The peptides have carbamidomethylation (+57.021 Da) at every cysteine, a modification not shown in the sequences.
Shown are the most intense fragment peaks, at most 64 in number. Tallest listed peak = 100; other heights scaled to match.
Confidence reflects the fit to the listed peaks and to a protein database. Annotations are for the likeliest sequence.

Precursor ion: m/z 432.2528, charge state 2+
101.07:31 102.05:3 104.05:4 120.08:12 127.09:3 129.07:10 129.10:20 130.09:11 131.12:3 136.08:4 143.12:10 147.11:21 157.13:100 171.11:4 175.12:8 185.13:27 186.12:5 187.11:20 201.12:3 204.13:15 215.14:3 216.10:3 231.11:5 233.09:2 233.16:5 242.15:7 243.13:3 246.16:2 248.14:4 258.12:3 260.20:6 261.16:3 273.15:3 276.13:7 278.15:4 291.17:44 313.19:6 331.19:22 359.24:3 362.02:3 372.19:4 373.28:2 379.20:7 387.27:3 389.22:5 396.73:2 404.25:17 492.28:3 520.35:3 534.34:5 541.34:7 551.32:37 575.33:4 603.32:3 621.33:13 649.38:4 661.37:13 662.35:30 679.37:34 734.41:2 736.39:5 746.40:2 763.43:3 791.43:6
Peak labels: y1 +K (147.11), y2 +G (204.13), y3 +S (291.17), y4 +I (404.25), y5 +F (551.32), y6 +Q (679.37), y7²⁺ +L (396.73), b2 +AL (185.13), b3 +Q (313.19), y1-H2O (129.10), y1-NH3 (130.09), y2-H2O (186.12), y2-NH3 (187.11), y3-H2O (273.15), y6-H2O (661.37), y6-NH3 (662.35), y6-H2O²⁺ (331.19), a2 (157.13), int IS (201.12), int FI-CO (233.16), int LQ (242.15), int QF-CO (248.14), int FI (261.16), int QF (276.13), int LQF (389.22), imm(Q) (101.07), imm(F) (120.08)
Best candidate: ALQFISGK (confidence 99%)
Formula: C40H66N10O11
Calculated monoisotopic mass: 862.4913 Da
Matched intensity: 76%
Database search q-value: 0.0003
From protein: Nucleoside phosphorylase domain-containing protein (AXG93_3256s1470, A0A176VJ50)
Protein positions: 229-236
Neutral mass: 862.491 Da
Order taken from the database: none

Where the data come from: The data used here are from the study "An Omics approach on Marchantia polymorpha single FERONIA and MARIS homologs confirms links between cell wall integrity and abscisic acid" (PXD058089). Source organism: Marchantia polymorpha. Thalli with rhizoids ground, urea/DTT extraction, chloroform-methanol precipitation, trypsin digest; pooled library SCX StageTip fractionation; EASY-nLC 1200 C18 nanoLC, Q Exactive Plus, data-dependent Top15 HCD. The sample: run type: fraction series; material: thallus with rhizoids; pooled conditions: Tak-1, Tak-2, Mpfer-1, Mpmri-1; extract: strong cation exchange fractionation; fraction: SCX fraction 6. Enzymatic digestion was performed using trypsin. The instrument was Q Exactive Plus, and the fragmentation method was HCD.